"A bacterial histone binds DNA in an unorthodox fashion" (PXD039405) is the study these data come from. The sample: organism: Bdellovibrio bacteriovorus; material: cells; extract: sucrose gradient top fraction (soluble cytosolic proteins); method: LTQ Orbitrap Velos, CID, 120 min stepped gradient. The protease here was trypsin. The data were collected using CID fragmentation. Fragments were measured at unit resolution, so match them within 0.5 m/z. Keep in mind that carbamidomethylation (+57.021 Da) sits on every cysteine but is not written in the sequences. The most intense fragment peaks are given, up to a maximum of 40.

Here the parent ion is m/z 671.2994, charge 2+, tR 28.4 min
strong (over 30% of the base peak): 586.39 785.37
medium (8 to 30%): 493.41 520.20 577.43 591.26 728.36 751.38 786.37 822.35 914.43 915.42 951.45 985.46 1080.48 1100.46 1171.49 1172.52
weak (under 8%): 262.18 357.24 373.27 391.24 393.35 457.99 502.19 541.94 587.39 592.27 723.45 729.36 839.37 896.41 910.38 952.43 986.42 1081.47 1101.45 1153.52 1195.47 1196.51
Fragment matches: {"y2": 262.18, "y3": 391.24, "y4": 520.20, "y5": 591.26, "y6": 728.36, "y7": 785.37, "y7^2": 393.35, "y8": 914.43, "y9": 985.46, "y9^2": 493.41, "y10": 1100.46, "y11": 1171.49, "y11^2": 586.39, "b4": 357.24, "b8": 751.38, "b9": 822.35, "b10": 951.45, "b11": 1080.48, "b12": 1195.47, "y3-H2O": 373.27, "y4-H2O": 502.19, "y8-H2O": 896.41, "y10-H2O^2": 541.94, "y11-H2O": 1153.52, "y11-H2O^2": 577.43, "a8": 723.45, "y5 13C": 592.27, "y6 13C": 729.36, "y7 13C": 786.37, "y8 13C": 915.42, "b10 13C": 952.43, "y9 13C": 986.42, "b11 13C": 1081.47, "y10 13C": 1101.45, "y11 13C": 1172.52, "b12 13C": 1196.51}
Ranking:
* AVADAEGHAEEDK - high, 99%
PTMs: none | Precursor error: -0.1 ppm | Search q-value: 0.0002 | Protein: Chaperone protein DnaK (dnaK, Q6MNF8) | Residues: 507-519 | Species: Bdellovibrio bacteriovorus | Stretches of unproven order: A1-V2